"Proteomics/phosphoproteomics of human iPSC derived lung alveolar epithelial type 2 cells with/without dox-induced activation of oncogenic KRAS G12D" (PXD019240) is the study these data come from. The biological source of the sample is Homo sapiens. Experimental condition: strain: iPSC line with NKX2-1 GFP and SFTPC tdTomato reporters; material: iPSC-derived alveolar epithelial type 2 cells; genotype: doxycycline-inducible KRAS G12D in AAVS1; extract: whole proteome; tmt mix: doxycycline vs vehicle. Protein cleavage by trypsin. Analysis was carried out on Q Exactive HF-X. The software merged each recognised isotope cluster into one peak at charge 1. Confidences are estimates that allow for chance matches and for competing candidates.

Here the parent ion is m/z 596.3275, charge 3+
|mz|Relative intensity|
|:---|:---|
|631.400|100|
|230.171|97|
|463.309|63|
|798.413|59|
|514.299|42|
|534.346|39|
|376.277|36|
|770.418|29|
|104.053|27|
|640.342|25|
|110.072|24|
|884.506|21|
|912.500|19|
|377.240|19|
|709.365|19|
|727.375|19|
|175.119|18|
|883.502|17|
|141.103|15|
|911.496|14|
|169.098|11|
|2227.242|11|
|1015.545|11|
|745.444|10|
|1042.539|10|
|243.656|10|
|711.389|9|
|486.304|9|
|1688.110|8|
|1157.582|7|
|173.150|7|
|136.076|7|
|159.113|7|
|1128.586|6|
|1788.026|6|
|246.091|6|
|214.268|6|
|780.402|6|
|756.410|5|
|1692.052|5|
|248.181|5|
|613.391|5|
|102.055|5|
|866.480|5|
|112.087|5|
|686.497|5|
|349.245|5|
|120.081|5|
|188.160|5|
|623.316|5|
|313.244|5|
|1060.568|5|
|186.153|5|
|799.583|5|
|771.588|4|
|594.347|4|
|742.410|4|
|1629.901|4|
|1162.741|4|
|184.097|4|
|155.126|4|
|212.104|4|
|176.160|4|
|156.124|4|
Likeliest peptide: RPISADSAIMNPASK[+229.1629] [99%]
Modifications: a TMT 6/10/11-plex tag on K15
Calculated monoisotopic mass: 1785.9610 Da
Matched intensity: 66%
Cleavages seen: 9 of 14
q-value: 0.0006
Measured neutral mass: 1785.961 Da
Stretches of unproven order: R1-D6
Annotation:
104.053: immonium M
112.087: immonium R-NH3
141.103: int. PA-CO
169.098: int. PA
175.119: b3-H2O²⁺
212.104: int. NP
230.171: cleaved tag
246.091: int. MN
376.277: y1
463.309: y2
534.346: y3
613.391: y4-H2O
623.316: b6-NH3
631.400: y4
640.342: b6
709.365: b7-H2O
727.375: b7
745.444: y5
770.418: a8
780.402: b8-H2O
798.413: b8
883.502: a9
911.496: b9
1042.539: b10